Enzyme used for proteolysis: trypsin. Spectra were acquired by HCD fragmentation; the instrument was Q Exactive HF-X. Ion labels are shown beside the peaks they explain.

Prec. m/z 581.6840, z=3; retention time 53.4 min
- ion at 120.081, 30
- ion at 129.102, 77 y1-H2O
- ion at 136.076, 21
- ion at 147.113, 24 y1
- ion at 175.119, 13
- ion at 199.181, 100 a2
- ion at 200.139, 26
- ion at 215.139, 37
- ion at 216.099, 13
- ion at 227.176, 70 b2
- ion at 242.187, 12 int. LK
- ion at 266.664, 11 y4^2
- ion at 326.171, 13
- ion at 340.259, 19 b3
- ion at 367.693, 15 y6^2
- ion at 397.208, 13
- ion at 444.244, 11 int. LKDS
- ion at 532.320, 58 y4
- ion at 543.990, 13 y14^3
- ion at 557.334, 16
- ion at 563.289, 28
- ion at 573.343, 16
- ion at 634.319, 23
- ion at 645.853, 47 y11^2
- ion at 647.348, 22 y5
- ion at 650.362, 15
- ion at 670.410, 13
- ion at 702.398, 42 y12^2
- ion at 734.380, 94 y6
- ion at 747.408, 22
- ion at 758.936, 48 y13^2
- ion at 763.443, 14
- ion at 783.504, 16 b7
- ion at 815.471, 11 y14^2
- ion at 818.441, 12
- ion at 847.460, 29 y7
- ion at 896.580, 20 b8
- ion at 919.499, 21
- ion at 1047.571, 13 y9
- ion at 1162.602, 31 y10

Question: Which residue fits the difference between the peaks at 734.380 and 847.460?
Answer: The spacing of 113.080 matches leucine or isoleucine (L/I), whose residue mass is 113.084.

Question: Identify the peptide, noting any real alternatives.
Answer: LLILKDSLISDTRQK
ID confidence: 0.99
Could also be: nothing close